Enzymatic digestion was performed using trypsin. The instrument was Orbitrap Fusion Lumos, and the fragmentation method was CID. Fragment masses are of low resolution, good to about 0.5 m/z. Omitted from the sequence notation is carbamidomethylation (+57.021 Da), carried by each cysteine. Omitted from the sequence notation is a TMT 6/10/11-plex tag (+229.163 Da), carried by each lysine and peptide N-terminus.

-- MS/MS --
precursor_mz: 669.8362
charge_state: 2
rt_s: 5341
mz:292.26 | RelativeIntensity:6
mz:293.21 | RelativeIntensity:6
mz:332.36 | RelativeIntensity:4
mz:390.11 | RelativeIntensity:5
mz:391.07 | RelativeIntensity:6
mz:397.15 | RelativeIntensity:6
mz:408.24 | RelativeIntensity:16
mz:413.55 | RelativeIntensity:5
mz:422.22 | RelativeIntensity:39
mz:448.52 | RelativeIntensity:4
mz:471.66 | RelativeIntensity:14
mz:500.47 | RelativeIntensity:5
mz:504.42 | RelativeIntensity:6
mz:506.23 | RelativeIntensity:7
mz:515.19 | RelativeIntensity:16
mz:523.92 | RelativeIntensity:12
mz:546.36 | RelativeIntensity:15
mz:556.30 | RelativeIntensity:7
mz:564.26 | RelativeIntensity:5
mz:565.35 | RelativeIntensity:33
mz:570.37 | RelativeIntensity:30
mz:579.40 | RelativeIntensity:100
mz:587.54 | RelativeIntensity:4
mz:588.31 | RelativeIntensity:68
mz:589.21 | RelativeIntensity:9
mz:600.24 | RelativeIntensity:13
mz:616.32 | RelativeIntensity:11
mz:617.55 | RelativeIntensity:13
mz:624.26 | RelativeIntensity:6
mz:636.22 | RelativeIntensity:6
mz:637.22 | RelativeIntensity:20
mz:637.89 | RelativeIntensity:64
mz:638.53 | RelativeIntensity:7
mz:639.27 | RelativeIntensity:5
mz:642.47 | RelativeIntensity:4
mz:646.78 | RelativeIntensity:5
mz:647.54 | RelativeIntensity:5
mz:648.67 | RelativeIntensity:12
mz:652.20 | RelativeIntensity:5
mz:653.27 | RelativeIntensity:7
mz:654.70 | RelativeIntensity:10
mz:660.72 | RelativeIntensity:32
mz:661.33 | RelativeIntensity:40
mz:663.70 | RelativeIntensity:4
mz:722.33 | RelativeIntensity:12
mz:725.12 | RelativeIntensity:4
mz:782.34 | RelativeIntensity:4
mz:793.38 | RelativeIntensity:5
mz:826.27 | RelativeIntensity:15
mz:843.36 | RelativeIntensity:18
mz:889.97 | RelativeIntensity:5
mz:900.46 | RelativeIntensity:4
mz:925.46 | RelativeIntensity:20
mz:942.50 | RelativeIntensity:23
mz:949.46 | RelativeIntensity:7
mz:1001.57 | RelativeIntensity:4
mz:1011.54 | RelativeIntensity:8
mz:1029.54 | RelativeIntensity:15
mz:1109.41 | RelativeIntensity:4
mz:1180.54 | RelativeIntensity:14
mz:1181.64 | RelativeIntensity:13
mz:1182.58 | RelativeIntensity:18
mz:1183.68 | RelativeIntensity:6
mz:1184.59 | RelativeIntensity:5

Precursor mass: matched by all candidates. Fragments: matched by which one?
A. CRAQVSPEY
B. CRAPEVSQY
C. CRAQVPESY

B, peptide CRAPEVSQY.

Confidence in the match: confident, 99%
Peak assignments: 292.26 y2-H2O, 293.21 y2-NH3, 390.11 b1, 397.15 y3, 422.22 b5(2+), 546.36 b2, 579.40 b8(2+), 600.24 b3-NH3, 617.55 b3, 660.72 parent-H2O(2+), 722.33 y6, 793.38 y7, 826.27 b5-NH3, 843.36 b5, 925.46 b6-NH3, 942.50 b6, 949.46 y8, 1001.57 a7, 1011.54 b7-H2O, 1029.54 b7